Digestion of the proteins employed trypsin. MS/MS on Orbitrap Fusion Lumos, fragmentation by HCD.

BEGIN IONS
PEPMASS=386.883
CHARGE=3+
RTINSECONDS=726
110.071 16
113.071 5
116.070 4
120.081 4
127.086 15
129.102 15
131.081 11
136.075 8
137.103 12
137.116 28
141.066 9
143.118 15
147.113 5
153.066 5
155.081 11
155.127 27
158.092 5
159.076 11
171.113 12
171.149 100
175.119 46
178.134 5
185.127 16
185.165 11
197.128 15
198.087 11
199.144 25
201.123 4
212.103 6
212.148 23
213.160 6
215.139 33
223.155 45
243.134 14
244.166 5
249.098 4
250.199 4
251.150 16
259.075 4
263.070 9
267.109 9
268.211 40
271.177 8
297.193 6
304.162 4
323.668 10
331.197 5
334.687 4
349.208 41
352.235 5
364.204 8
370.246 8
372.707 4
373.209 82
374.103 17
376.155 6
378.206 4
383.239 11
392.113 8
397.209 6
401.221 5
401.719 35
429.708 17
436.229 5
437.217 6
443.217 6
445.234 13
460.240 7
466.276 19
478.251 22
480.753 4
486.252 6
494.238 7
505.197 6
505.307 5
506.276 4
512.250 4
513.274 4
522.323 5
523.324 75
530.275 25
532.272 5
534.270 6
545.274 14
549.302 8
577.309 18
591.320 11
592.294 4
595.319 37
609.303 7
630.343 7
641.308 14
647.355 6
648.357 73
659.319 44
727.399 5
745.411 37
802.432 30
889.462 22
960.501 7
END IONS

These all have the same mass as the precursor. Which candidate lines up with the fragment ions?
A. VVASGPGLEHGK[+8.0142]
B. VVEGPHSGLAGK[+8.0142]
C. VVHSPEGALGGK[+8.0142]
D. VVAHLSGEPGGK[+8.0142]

A fits best. Matched b and y ions stand at 14 for A, 5 for B, 5 for C and 8 for D.

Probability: 0.99
Explained peaks: y1 (155.127); y2 (212.148); y3 (349.208); y4 (478.251); y6 (648.357); y7 (745.411); y7++ (373.209); y8 (802.432); y8++ (401.719); y9 (889.462); y9++ (445.234); y10 (960.501); y10++ (480.753); b2 (199.144); y1-H2O (137.116); y3-H2O (331.197); y4-H2O (460.240); y6-H2O (630.343); y7-H2O (727.399); y7-H2O++ (364.204); y9-H2O++ (436.229); a2 (171.149); GPG internal (212.103); PGLE internal (397.209); GLEH internal (437.217); PGLEH internal (534.270); imm H (110.071)